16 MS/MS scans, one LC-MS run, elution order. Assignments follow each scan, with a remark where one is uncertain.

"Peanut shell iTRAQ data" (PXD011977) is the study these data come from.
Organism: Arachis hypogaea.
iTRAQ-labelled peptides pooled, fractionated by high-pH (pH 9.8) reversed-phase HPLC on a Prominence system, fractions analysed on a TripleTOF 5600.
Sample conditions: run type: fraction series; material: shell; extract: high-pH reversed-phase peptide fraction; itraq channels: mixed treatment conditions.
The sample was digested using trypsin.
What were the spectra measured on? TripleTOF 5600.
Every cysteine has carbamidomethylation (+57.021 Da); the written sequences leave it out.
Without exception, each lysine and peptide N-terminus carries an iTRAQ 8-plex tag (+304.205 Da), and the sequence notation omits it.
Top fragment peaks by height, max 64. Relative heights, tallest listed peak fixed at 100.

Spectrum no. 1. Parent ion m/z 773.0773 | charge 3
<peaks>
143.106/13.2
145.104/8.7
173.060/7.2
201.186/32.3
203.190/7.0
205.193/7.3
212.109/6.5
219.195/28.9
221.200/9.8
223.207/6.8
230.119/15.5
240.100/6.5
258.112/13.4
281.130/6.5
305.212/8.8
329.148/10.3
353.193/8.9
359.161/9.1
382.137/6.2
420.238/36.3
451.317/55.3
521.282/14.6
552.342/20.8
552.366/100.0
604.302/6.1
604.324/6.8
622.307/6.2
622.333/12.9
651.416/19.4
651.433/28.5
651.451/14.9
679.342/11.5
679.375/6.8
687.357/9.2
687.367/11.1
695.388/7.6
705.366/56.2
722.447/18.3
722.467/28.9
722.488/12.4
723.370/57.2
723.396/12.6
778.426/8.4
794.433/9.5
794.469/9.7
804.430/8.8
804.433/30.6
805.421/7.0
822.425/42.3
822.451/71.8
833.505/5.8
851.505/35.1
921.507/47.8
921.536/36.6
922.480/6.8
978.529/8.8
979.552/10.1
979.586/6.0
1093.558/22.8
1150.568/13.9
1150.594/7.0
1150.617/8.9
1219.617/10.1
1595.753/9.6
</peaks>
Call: DTTTVVGDGSTQEAVTK (high, 99%)
Matched peaks: y1 = 451.317 | y2 = 552.366 | y3 = 651.433 | y4 = 722.467 | y5 = 851.505 | y6 = 979.586 | b1 = 420.238 | b2 = 521.282 | b3 = 622.333 | b4 = 723.370 | b5 = 822.451 | b6 = 921.507 | b7 = 978.529 | b8 = 1093.558 | b9 = 1150.594 | b13 = 1595.753 | y5-H2O = 833.505 | y8-NH3 = 1150.617 | b3-H2O = 604.324 | b4-H2O = 705.366 | b5-H2O = 804.433 | b10-H2O = 1219.617 | a4 = 695.388 | whole tag = 305.212

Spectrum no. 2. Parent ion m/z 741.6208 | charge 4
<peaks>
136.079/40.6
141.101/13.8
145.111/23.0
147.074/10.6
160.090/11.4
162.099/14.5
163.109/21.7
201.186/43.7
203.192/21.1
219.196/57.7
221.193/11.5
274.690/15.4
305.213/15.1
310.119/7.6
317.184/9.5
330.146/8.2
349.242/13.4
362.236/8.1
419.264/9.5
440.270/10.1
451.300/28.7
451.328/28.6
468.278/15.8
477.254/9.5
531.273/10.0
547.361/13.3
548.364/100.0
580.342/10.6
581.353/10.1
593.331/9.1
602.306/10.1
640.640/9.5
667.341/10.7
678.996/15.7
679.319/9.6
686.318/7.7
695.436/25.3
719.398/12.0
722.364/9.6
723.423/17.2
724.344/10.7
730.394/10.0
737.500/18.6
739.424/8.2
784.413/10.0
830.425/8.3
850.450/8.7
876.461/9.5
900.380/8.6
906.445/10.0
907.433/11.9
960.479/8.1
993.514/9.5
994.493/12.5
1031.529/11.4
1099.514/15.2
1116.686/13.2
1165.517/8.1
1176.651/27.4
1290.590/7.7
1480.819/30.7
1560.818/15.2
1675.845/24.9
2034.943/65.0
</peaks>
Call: KIHEAEEDDEDDYAFPK (high, 99%)
Matched peaks: y2 = 548.364 | y2 2+ = 274.690 | y3 = 695.436 | b1 = 737.500 | b4 = 1116.686 | b7 2+ = 723.423 | b8 = 1560.818 | b9 = 1675.845 | b10 3+ = 602.306 | b11 2+ = 960.479 | b11 3+ = 640.640 | b12 = 2034.943 | b12 3+ = 678.996 | b13 2+ = 1099.514

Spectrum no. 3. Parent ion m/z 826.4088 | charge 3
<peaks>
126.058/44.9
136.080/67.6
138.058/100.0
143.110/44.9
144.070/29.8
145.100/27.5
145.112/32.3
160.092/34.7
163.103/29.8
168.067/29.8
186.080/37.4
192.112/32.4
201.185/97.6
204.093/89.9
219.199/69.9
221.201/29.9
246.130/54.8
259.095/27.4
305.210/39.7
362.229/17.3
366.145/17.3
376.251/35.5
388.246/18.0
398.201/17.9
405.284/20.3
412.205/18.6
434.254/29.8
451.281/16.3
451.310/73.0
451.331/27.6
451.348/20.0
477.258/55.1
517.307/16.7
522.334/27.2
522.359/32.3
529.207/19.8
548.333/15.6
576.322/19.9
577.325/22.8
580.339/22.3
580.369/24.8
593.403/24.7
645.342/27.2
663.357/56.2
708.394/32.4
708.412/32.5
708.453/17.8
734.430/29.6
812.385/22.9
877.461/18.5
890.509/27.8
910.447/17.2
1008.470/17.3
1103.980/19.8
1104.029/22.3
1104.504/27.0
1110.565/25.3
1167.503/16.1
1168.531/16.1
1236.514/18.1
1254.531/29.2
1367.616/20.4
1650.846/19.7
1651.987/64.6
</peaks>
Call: GDVSTQDCSICIEDAAK (high, 99%)
Matched peaks: y1 = 451.310 | y2 = 522.359 | y3 = 593.403 | y4 = 708.412 | y7 = 1110.565 | b1 = 362.229 | b2 = 477.258 | b3 = 576.322 | b4 = 663.357 | b8 = 1167.503 | b9 = 1254.531 | b10 = 1367.616 | b4-H2O = 645.342 | b9-H2O = 1236.514 | a3 = 548.333 | whole tag = 305.210

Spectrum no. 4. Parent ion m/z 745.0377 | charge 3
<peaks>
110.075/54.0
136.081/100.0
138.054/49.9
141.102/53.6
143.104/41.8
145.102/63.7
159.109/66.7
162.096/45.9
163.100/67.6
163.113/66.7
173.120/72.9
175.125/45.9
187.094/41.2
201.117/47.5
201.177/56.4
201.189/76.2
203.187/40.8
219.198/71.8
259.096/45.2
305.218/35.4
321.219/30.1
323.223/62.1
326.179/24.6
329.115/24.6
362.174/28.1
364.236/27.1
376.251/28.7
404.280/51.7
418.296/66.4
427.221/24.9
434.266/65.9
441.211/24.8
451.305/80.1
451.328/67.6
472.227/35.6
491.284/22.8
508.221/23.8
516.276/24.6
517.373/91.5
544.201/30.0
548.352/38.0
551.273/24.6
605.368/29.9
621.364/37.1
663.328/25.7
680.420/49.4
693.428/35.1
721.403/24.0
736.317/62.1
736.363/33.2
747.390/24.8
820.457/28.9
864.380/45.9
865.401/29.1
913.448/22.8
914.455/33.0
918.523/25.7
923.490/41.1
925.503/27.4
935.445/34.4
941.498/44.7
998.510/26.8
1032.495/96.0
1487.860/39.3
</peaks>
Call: IVYSSSPYPAQGGGGGFER (fairly high, 90%)
Matched peaks: y9 = 864.380 | y10 = 935.445 | y11 = 1032.495 | b1 = 418.296 | b2 = 517.373 | b3 = 680.420

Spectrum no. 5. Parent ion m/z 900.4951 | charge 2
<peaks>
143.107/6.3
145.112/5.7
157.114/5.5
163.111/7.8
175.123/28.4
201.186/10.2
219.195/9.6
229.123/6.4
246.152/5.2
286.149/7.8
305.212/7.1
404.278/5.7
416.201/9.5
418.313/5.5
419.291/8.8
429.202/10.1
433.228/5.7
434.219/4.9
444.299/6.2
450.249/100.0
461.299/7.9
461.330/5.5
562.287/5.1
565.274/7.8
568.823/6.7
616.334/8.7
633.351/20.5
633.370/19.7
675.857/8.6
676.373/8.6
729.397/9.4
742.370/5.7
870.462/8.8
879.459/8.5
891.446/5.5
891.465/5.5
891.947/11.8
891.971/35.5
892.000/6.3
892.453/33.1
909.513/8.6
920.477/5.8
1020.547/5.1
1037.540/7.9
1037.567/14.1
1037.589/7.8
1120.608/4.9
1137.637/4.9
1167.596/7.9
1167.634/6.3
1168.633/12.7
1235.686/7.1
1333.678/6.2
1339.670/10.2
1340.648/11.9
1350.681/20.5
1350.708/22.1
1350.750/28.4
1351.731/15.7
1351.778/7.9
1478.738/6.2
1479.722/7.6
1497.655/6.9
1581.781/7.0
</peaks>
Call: RGDLYQVVDFQR (high, 99%)
Matched peaks: y3 = 450.249 | y4 = 565.274 | y7 = 891.465 | y9 = 1167.634 | y11 = 1339.670 | b3 = 633.370 | b5 = 909.513 | b6 = 1037.567 | b7 2+ = 568.823 | b8 = 1235.686 | b9 = 1350.750 | b9 2+ = 675.857 | y2-NH3 = 286.149 | y3-NH3 = 433.228 | b3-NH3 = 616.334 | b6-NH3 = 1020.547 | precursor-NH3 2+ = 891.971 | whole tag = 305.212

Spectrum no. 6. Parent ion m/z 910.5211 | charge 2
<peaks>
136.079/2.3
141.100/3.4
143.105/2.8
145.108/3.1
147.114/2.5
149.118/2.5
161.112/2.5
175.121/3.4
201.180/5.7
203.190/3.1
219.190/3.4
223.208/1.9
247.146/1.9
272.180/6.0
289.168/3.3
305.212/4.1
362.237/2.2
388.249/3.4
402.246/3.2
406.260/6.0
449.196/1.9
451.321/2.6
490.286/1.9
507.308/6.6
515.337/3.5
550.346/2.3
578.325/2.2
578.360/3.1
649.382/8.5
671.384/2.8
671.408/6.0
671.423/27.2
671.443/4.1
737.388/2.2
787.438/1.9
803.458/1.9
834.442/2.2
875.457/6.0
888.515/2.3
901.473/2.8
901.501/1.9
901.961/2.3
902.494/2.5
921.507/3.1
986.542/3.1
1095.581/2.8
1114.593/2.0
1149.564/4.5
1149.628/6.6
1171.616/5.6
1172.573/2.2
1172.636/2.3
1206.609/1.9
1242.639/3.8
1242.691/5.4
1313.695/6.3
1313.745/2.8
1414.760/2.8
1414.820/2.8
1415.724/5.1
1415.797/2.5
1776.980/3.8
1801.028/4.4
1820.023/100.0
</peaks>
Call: TTAAGQSLDGVLIGGR (high, 99%)
Matched peaks: y1 = 175.121 | y4 = 402.246 | y5 = 515.337 | y7 = 671.423 | y13 = 1242.691 | y14 = 1313.695 | y15 = 1414.760 | b1 = 406.260 | b2 = 507.308 | b4 = 649.382 | b7 = 921.507 | b9 = 1149.628 | b10 = 1206.609 | a3 = 550.346 | precursor-H2O 2+ = 901.501 | precursor = 1820.023 | whole tag = 305.212

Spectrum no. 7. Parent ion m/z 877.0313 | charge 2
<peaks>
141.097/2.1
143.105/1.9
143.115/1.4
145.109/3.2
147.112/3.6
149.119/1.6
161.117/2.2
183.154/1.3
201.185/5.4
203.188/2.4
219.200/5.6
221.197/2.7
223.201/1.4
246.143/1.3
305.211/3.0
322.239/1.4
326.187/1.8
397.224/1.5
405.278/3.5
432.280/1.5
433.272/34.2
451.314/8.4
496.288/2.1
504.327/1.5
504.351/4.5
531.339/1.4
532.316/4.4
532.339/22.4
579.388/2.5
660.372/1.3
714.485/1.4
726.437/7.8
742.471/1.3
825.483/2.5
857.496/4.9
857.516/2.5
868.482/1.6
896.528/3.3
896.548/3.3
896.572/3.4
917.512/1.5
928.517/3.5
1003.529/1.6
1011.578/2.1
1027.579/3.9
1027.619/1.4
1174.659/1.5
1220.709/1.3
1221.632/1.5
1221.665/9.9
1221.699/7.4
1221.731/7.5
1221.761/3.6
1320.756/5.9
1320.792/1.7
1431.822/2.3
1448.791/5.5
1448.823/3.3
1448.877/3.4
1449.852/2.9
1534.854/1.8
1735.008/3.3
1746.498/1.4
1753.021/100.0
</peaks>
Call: QVPIDAVFQK (high, 99%)
Matched peaks: y1 = 451.314 | y3 = 726.437 | y5 = 896.548 | y6 = 1011.578 | y8 = 1221.699 | y9 = 1320.792 | b1 = 433.272 | b2 = 532.339 | b4 = 742.471 | b5 = 857.496 | b6 = 928.517 | b7 = 1027.619 | b8 = 1174.659 | a1 = 405.278 | a2 = 504.351 | whole tag = 305.211

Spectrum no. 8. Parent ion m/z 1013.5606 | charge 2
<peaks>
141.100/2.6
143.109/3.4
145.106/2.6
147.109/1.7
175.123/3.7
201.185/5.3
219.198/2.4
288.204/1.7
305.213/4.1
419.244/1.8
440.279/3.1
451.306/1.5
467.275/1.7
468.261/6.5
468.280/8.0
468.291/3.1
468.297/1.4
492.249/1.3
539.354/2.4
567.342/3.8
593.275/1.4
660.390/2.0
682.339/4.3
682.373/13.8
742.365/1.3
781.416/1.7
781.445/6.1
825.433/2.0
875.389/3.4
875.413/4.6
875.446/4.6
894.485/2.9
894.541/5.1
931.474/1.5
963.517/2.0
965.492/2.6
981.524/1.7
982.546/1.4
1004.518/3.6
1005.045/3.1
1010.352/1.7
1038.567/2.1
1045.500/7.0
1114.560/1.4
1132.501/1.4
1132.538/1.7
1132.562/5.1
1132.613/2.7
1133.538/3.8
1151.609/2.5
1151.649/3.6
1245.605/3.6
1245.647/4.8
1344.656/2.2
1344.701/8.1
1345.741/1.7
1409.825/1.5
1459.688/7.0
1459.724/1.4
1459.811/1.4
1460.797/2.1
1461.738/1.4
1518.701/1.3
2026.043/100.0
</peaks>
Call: YVDVISGLPANTSTER (high, 99%)
Matched peaks: y4 = 492.249 | y8 = 875.413 | y11 = 1132.562 | y12 = 1245.647 | y13 = 1344.701 | y14 = 1459.724 | b1 = 468.280 | b2 = 567.342 | b3 = 682.373 | b4 = 781.445 | b5 = 894.541 | b7 = 1038.567 | b8 = 1151.649 | y11-H2O = 1114.560 | a1 = 440.279 | a2 = 539.354 | precursor-H2O 2+ = 1004.518 | precursor-NH3 2+ = 1005.045 | whole tag = 305.213

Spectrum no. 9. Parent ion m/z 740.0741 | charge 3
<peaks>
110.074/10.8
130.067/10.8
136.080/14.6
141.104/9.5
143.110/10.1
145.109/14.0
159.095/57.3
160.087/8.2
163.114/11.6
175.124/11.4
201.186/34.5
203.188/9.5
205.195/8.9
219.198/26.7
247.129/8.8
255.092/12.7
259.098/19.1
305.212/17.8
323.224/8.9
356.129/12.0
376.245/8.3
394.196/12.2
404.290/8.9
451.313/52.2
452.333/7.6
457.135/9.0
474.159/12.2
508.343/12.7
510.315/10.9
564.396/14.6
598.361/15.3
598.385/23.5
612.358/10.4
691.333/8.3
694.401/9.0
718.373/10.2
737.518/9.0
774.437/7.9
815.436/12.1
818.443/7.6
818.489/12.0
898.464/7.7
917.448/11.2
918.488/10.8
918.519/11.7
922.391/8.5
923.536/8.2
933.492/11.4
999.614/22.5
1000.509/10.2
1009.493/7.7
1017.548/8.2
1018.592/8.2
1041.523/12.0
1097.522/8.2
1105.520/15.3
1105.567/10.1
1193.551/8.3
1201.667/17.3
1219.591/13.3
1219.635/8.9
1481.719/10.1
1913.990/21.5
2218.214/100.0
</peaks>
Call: KFDSDVSLEVIAMR (fairly high, 90%)
Matched peaks: y8 = 918.519 | y11 = 1219.635 | y13 = 1481.719 | b1 = 737.518 | b3 = 999.614 | b5 = 1201.667 | b7 2+ = 694.401 | b9 2+ = 815.436 | whole tag = 305.212

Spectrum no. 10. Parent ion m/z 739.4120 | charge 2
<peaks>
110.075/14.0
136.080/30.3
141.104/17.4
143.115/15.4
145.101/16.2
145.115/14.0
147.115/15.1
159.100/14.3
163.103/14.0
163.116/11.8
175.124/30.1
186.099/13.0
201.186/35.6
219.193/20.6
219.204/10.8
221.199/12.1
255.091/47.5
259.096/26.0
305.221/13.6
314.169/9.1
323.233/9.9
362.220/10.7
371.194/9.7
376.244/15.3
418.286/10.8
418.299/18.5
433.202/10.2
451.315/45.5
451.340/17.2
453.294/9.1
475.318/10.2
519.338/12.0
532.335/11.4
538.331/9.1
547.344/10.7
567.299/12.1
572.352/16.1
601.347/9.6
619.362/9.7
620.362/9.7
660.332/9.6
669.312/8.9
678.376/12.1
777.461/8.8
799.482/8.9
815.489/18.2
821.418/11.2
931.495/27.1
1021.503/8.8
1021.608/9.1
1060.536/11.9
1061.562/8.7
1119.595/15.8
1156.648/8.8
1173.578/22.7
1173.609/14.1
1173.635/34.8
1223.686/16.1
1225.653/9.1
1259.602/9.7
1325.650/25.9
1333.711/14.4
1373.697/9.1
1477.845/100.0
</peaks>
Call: LEMVENVALR (low, 45%) / LEMVENVAIR (low, 45%)
Matched peaks, taking the likeliest candidate: y5 = 572.352 | y8 = 931.495 | y9 = 1060.536 | b1 = 418.299 | b2 = 547.344 | b3 = 678.376 | b4 = 777.461 | b7 = 1119.595 | b8-NH3 = 1173.609 | a2 = 519.338

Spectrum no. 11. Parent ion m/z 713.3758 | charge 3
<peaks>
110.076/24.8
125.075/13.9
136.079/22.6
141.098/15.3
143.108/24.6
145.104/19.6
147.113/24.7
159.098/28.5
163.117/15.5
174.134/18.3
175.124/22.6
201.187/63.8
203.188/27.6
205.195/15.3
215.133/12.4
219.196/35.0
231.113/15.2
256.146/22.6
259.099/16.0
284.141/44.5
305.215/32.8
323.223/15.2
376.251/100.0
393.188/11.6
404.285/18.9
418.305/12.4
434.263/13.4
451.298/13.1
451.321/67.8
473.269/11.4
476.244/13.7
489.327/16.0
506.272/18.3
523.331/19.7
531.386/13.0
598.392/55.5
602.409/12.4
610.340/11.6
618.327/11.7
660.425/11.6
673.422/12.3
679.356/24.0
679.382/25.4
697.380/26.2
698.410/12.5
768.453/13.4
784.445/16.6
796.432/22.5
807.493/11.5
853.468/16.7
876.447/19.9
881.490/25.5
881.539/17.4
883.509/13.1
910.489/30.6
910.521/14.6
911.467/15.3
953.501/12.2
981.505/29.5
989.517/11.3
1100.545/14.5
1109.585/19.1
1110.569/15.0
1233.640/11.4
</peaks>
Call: AITTIDTEINQQLSMR (fairly high, 90%)
Matched peaks: y3 = 393.188 | y4 = 506.272 | y7 = 876.447 | y8 = 989.517 | b1 = 376.251 | b2 = 489.327 | y9-H2O = 1100.545 | b4-H2O = 673.422
Apparently also in the isolation window: AFSSVGGAQFPWFK [z=3] - b4 = 697.380 | b6 = 853.468 | b7 = 910.489 | b9 = 1109.585

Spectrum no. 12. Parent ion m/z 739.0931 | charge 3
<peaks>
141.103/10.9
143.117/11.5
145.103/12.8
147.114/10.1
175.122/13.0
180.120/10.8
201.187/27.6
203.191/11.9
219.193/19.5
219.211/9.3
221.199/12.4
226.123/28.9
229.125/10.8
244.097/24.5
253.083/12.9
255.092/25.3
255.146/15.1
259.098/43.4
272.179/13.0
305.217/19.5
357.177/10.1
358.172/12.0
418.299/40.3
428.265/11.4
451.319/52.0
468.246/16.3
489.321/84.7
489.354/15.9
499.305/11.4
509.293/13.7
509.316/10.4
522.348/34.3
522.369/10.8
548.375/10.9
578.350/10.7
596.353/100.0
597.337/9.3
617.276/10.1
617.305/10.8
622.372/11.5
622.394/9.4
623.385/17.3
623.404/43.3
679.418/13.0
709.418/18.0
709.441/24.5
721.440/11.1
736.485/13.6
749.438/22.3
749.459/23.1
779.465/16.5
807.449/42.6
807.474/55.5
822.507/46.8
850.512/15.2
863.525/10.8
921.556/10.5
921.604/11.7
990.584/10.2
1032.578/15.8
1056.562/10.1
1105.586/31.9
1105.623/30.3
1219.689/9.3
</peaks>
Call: LAPYIQDIFNITAK (high, 99%)
Matched peaks: y1 = 451.319 | y2 = 522.348 | y3 = 623.404 | y4 = 736.485 | y6 2+ = 499.305 | b1 = 418.299 | b4 = 749.459 | b6 = 990.584 | b7 = 1105.623

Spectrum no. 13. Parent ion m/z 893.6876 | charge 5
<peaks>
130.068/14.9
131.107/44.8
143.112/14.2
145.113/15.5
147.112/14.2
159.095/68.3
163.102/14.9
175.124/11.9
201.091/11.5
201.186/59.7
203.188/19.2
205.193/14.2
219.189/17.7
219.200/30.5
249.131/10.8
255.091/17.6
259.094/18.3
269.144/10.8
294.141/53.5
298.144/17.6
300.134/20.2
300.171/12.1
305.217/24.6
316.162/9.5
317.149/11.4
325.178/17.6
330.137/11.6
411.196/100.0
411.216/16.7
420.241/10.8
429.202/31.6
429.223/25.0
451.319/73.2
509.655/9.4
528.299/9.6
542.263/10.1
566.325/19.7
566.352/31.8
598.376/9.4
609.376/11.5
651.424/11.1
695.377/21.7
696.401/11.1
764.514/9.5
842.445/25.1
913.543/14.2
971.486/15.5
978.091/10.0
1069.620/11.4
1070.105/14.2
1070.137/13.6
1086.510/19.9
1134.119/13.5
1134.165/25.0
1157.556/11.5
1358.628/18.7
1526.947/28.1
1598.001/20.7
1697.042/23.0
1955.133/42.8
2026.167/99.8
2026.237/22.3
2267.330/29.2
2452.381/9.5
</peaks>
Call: KKIEDAVEEAIQWLEGNQLAEADEFEDK (high, 99%)
Matched peaks: y1 = 451.319 | y2 = 566.352 | y3 = 695.377 | y4 = 842.445 | y5 = 971.486 | y6 = 1086.510 | y7 = 1157.556 | b5 = 1526.947 | b5 3+ = 509.655 | b6 = 1598.001 | b7 = 1697.042 | b8 2+ = 913.543 | b8 3+ = 609.376 | b9 = 1955.133 | b9 2+ = 978.091 | b10 = 2026.167 | b11 2+ = 1070.137 | b12 = 2267.330 | b12 2+ = 1134.165

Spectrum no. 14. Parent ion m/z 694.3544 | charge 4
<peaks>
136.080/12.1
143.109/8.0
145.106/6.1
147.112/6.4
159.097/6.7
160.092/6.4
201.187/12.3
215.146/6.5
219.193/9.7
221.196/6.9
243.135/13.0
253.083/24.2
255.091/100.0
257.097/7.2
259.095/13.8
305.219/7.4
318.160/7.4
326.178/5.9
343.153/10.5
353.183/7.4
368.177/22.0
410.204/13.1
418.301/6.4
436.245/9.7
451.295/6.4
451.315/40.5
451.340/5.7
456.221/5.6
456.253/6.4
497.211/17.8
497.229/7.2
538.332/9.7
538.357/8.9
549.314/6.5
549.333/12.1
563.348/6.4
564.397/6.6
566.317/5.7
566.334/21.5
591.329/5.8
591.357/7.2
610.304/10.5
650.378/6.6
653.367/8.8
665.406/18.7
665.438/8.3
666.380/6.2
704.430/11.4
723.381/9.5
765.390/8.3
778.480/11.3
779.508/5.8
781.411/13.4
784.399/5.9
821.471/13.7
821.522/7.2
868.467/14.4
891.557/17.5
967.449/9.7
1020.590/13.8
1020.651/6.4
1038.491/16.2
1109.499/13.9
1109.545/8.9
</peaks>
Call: MLTDSDAALEVLETLSGADSK (fairly high, 90%)
Matched peaks: y1 = 451.315 | y2 = 538.357 | y3 = 653.367 | y6 = 868.467 | b1 = 436.245 | b2 = 549.333 | b3 = 650.378 | b6 = 967.449 | b7 = 1038.491 | b8 = 1109.545

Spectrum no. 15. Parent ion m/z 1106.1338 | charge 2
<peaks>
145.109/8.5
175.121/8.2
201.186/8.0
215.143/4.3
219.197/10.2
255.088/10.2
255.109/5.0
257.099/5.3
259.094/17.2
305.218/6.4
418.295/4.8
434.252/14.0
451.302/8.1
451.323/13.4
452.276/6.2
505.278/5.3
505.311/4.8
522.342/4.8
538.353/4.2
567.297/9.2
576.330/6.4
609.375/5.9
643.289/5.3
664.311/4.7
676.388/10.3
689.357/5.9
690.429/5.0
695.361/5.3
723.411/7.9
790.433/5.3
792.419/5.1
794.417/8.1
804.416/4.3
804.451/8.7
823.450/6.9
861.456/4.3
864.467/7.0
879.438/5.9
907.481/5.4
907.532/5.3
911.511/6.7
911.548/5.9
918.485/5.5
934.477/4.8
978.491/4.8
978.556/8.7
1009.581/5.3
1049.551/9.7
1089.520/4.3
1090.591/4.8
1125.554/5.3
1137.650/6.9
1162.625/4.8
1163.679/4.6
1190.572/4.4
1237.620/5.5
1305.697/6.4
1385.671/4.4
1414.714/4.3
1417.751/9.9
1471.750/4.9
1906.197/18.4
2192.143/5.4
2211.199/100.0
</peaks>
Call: EAAFALAALMEIPIQYR (fairly high, 90%)
Matched peaks: y1 = 175.121 | y5 = 676.388 | y8 = 1049.551 | y9 = 1162.625 | b1 = 434.252 | b3 = 576.330 | b4 = 723.411 | b6 = 907.532 | b7 = 978.556

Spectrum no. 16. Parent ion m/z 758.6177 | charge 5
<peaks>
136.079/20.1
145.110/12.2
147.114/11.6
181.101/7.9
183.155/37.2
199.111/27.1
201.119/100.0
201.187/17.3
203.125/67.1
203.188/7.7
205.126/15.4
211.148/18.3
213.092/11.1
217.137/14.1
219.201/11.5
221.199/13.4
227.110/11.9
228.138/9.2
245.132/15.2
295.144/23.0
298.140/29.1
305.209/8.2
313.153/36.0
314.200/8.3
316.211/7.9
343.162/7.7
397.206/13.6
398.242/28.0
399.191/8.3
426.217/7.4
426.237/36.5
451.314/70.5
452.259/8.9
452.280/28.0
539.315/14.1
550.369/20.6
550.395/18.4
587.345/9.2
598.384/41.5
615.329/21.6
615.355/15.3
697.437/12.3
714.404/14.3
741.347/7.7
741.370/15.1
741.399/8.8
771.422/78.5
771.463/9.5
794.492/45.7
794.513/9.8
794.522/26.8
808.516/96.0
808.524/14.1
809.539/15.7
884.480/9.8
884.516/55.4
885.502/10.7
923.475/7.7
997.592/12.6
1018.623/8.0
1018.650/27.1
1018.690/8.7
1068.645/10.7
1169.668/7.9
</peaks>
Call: FYVGLLATPDAGTGYVTPEAVLNEVLPFVK (fairly high, 90%)
Matched peaks: y1 = 451.314 | y2 = 550.395 | y4 = 794.513 | b1 = 452.280 | b2 = 615.355 | b3 = 714.404 | b4 = 771.422 | b5 = 884.516 | b6 = 997.592 | b7 = 1068.645 | b8 = 1169.668 | a2 = 587.345 | PEA internal = 298.140 | NEV internal = 343.162 | PEAV internal = 397.206 | AVLN internal = 398.242 | whole tag = 305.209